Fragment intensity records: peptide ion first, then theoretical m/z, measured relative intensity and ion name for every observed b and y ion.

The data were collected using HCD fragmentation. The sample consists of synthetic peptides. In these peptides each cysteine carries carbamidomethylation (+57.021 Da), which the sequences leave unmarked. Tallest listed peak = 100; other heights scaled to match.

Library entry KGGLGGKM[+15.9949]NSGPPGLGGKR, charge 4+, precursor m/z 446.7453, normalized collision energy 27
175.119 / 7 "y1"; 209.132 / 26 "y4^2"; 265.674 / 19 "y5^2"; 335.171 / 4 "b11^3"; 342.711 / 7 "y7^2"; 356.229 / 7 "b4"; 360.235 / 11 "y3"; 367.522 / 4 "b12^3"
391.238 / 41 "y8^2"; 396.205 / 11 "y12^3"; 417.257 / 100 "y4"; 418.880 / 7 "b14^3"; 419.748 / 22 "y9^2"; 430.226 / 4 "b9^2"; 463.264 / 19 "y10^2"; 476.917 / 11 "y15^3"
502.253 / 67 "b11^2"; 514.612 / 7 "y16^3"; 520.286 / 19 "y11^2"; 530.341 / 15 "y5"; 533.619 / 7 "y17^3"; 550.779 / 11 "b12^2"; 552.626 / 33 "y18^3"; 587.362 / 33 "y6"
593.803 / 7 "y12^2"; 598.367 / 15 "b7"; 627.817 / 81 "b14^2"; 684.415 / 67 "y7"; 714.872 / 7 "y15^2"; 781.468 / 4 "y8"

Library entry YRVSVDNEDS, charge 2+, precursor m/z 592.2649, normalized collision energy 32
106.050 / 26 "y1"; 221.077 / 37 "y2"; 320.172 / 20 "b2"; 350.119 / 3 "y3"; 360.687 / 3 "b6^2"; 417.709 / 5 "b7^2"; 419.240 / 10 "b3"; 482.230 / 12 "b8^2"
506.272 / 26 "b4"; 605.341 / 58 "b5"; 720.367 / 100 "b6"; 834.410 / 78 "b7"; 963.453 / 55 "b8"; 1078.480 / 23 "b9"

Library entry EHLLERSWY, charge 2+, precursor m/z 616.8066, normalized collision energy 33
182.081 / 5 "y1"; 267.109 / 76 "b2"; 368.160 / 2 "y2"; 380.193 / 29 "b3"; 389.714 / 1 "b6^2"; 433.230 / 2 "b7^2"; 493.277 / 2 "b4"; 526.270 / 3 "b8^2"
552.285 / 21 "y8^2"; 611.294 / 14 "y4"; 622.320 / 1 "b5"; 740.336 / 30 "y5"; 853.420 / 82 "y6"; 865.453 / 2 "b7"; 966.504 / 100 "y7"; 1051.532 / 2 "b8"
1103.563 / 1 "y8"

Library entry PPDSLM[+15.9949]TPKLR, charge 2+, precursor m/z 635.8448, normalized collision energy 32
175.119 / 23 "y1"; 195.113 / 5 "b2"; 288.203 / 2 "y2"; 310.140 / 12 "b3"; 381.221 / 2 "y6^2"; 397.172 / 8 "b4"; 481.279 / 16 "y8^2"; 492.247 / 4 "b9^2"
510.256 / 5 "b5"; 513.351 / 19 "y4"; 538.792 / 8 "y9^2"; 587.318 / 100 "y10^2"; 614.398 / 18 "y5"; 758.339 / 2 "b7"; 761.434 / 14 "y6"; 874.518 / 6 "y7"
961.550 / 15 "y8"; 1076.577 / 17 "y9"; 1096.571 / 3 "b10"; 1173.630 / 26 "y10"

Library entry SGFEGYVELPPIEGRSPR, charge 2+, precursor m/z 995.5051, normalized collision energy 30
175.119 / 17 "y1"; 272.172 / 19 "y2"; 359.204 / 10 "y3"; 504.783 / 30 "y9^2"; 561.325 / 56 "y10^2"; 572.326 / 56 "y5"; 641.257 / 21 "b6"; 740.325 / 8 "b7"
785.423 / 100 "y14^2"; 869.368 / 28 "b8"; 923.478 / 10 "y16^2"; 982.452 / 31 "b9"; 1008.559 / 73 "y9"; 1121.643 / 20 "y10"

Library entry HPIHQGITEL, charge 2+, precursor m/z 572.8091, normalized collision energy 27
132.102 / 9 "y1"; 235.119 / 14 "b2"; 261.145 / 10 "y2"; 335.675 / 21 "b6^2"; 362.192 / 25 "y3"; 392.217 / 32 "b7^2"; 442.741 / 39 "b8^2"; 485.262 / 18 "b4"
504.280 / 14 "y9^2"; 507.262 / 100 "b9^2"; 613.320 / 10 "b5"; 660.356 / 8 "y6"; 670.342 / 11 "b6"; 783.426 / 45 "b7"; 797.415 / 6 "y7"; 884.474 / 16 "b8"
910.499 / 5 "y8"; 1007.552 / 39 "y9"; 1013.516 / 10 "b9"

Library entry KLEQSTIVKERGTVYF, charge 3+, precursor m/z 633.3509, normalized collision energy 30
166.086 / 100 "y1"; 242.186 / 10 "b2"; 329.150 / 53 "y2"; 371.229 / 10 "b3"; 499.287 / 5 "b4"; 500.267 / 5 "y8^2"; 549.801 / 5 "y9^2"; 586.320 / 5 "b5"
656.883 / 5 "b11^2"; 687.367 / 18 "b6"; 735.917 / 23 "b13^2"; 764.412 / 10 "y13^2"; 785.452 / 92 "b14^2"; 800.451 / 23 "b7"; 828.933 / 28 "y14^2"; 866.983 / 68 "b15^2"
871.431 / 18 "y7"; 885.475 / 23 "y15^2"; 899.520 / 8 "b8"; 999.526 / 25 "y8"; 1098.594 / 20 "y9"

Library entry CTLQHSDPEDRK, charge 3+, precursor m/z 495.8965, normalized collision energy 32
147.113 / 4 "y1"; 262.086 / 20 "b2"; 303.214 / 18 "y2"; 320.647 / 7 "b5^2"; 322.672 / 100 "y5^2"; 364.163 / 6 "b6^2"; 418.241 / 22 "y3"; 421.677 / 13 "b7^2"
423.701 / 5 "y7^2"; 492.231 / 30 "y8^2"; 547.283 / 23 "y4"; 556.260 / 12 "y9^2"; 612.802 / 27 "y10^2"; 644.336 / 99 "y5"; 663.326 / 19 "y11^2"; 759.363 / 14 "y6"
842.346 / 13 "b7"; 846.395 / 19 "y7"; 983.454 / 14 "y8"